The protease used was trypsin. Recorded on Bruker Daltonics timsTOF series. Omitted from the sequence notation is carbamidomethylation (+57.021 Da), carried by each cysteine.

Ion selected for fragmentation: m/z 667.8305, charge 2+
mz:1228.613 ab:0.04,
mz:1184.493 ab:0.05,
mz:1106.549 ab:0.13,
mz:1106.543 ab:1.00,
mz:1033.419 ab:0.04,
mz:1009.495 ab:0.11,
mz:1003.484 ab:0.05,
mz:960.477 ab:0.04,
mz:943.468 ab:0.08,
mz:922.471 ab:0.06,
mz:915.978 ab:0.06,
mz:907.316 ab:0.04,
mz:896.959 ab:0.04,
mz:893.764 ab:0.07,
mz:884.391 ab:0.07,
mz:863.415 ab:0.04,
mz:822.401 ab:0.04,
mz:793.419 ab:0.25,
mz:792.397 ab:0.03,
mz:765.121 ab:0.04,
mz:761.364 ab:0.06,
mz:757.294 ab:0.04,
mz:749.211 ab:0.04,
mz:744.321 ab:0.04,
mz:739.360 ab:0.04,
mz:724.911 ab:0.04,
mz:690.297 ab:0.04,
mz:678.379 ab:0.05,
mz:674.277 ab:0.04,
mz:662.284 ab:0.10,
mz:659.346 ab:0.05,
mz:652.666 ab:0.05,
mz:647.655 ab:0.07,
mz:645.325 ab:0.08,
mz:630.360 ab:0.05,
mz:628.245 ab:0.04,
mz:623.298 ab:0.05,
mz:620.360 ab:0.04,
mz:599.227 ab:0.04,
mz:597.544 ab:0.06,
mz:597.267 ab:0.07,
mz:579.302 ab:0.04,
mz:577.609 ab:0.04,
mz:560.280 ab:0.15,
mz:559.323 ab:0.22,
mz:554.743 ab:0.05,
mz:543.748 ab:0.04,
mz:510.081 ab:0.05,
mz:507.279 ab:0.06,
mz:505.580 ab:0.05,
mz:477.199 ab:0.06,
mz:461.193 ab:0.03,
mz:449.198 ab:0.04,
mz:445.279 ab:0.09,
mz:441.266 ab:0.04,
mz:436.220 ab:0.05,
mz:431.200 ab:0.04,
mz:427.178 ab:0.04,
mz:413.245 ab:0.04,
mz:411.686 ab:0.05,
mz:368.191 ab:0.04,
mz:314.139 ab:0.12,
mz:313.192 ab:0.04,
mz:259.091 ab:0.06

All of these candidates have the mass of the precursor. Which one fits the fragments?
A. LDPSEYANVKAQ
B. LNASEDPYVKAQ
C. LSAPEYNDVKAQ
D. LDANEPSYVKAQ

Pick A, LDPSEYANVKAQ.

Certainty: almost certain
Fragment assignments: y7 at 793.419, y5 at 559.323, y10 at 1106.549, y9 at 1009.495, y4 at 445.279, y8 at 922.471, y6 at 630.360